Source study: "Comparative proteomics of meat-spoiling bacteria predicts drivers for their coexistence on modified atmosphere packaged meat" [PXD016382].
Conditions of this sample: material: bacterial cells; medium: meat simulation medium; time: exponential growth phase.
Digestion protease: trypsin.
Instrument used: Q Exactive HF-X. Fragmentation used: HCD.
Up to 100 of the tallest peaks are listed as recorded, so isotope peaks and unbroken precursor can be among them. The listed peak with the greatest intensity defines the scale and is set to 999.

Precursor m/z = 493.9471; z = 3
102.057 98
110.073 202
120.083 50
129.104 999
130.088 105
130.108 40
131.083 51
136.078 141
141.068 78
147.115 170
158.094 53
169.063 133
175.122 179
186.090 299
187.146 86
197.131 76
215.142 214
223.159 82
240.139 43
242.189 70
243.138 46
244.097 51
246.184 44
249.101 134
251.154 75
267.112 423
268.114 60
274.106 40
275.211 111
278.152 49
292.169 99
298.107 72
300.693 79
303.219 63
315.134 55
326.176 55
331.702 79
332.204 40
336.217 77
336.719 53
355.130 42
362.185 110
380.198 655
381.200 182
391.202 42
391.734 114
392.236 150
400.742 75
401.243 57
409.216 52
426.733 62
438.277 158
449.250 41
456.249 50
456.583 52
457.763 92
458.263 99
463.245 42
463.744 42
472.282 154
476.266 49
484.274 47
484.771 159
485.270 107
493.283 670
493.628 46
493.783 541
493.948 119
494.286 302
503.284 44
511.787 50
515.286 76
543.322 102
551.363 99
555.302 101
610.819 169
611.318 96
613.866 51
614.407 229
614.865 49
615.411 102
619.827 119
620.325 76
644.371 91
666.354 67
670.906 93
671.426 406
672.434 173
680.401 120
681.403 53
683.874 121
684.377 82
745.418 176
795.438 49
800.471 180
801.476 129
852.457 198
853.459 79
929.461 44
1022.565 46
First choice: LKESGLGDEIYKK
Confidence in the match: 50%
Runners-up: LKESGIGDEIYKK (50%)
Ions assigned for the leading candidate: 102.057 = E immonium; 129.104 = y1-H2O; 130.088 = y1-NH3; 130.108 = y1-H2O 13C; 136.078 = Y immonium; 147.115 = y1; 242.189 = b2; 274.106 = internal ESG; 275.211 = y2; 331.702 = y5-H2O(2+); 332.204 = y5-H2O(2+) 13C; 426.733 = y7(2+); 438.277 = y3; 456.249 = y12(3+); 456.583 = y12(3+) 13C; 458.263 = b4; 493.948 = prec(3+); 511.787 = y9(2+); 515.286 = b5; 551.363 = y4; 555.302 = y10(2+); 610.819 = y11-H2O(2+); 611.318 = y11-H2O(2+) 13C; 619.827 = y11(2+); 620.325 = y11(2+) 13C; 680.401 = y5; 681.403 = y5 13C; 683.874 = y12(2+); 684.377 = y12(2+) 13C; 795.438 = y6; 852.457 = y7; 853.459 = y7 13C; 929.461 = b9; 1022.565 = y9